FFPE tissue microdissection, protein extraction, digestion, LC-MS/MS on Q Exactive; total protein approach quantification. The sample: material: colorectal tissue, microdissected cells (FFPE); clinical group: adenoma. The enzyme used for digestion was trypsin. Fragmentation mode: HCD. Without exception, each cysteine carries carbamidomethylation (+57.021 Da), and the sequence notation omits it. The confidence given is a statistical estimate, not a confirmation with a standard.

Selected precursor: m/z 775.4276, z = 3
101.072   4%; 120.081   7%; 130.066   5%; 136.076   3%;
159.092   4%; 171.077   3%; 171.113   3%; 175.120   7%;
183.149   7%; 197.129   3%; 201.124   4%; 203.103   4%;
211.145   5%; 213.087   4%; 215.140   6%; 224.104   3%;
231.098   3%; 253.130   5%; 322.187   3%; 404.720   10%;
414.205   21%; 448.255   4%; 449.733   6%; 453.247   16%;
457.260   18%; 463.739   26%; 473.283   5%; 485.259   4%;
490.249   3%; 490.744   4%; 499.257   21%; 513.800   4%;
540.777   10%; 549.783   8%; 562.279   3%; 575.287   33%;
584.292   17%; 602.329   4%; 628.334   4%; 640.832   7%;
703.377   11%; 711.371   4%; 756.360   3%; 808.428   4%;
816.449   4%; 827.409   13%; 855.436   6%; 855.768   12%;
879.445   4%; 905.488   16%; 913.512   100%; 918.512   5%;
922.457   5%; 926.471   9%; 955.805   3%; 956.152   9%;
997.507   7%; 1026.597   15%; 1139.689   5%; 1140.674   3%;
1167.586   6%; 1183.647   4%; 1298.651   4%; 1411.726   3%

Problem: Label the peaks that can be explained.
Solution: 175.120 y1 +R, 473.283 y4 +ANL, 602.329 y5 +E, 703.377 y6 +T, 816.449 y7 +L, 913.512 y8 +P, 457.260 y8++, 1026.597 y9 +L, 513.800 y9++, 1139.689 y10 +L, 756.360 b6, 827.409 b7 +A, 414.205 b7++, 926.471 b8 +V, 463.739 b8++, 997.507 b9 +A, 499.257 b9++, 549.783 b10++ +T, 448.255 y8-H2O++, 490.249 b9-H2O++, 490.744 b9-NH3++, 540.777 b10-H2O++, 1167.586 b11-H2O, 584.292 b11-H2O++, 640.832 b12-H2O++, 101.072 a1, 171.113 AV internal, 183.149 LP-CO internal, 197.129 LT-H2O internal, 201.124 SL internal, 203.103 TE-CO internal, 211.145 LP internal, 213.087 TE-H2O internal, 215.140 LT internal, 231.098 TE internal

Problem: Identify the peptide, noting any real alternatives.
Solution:
  QDRDIQAVATSLLPLTEANLR	confident

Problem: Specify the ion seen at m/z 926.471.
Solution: m/z 926.471: b8, the first 8 residues (QDRDIQAV), charge 1+.

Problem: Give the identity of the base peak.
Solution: Peak m/z 913.512 -> y8: the last 8 residues (PLTEANLR), charge 1+.